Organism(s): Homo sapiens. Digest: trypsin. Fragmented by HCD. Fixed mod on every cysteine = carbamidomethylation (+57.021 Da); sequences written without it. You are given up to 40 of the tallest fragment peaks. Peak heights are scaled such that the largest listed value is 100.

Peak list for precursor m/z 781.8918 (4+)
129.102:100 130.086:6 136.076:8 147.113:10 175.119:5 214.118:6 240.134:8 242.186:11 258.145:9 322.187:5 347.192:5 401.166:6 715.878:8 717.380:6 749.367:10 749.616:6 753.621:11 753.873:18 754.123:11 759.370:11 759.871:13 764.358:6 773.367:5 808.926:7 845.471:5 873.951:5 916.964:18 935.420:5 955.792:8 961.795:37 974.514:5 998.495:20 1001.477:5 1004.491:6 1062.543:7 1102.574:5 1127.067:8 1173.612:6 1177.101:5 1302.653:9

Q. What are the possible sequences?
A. LKGTEDEVEKYSESVKEAQEKLEQAEK
Est. probability: 99%

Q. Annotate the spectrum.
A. [(147.11, "y1+"), (347.19, "y3+"), (717.38, "y6+"), (845.47, "y7+"), (974.51, "y8+"), (1102.57, "y9+"), (1173.61, "y10+"), (1302.65, "y11+"), (715.88, "y12++"), (808.93, "y14++"), (916.96, "y16++"), (998.50, "y17++"), (1062.54, "y18++"), (1127.07, "y19++"), (961.80, "y25+++"), (1004.49, "y26+++"), (753.62, "y26++++"), (242.19, "b2+"), (773.37, "b7+"), (1001.48, "b9+"), (129.10, "y1-H2O+"), (130.09, "y1-NH3+"), (258.15, "y2-H2O+"), (136.08, "imm(Y)"), (753.87, "y26++++ isotope"), (754.12, "y26++++ 2nd isotope")]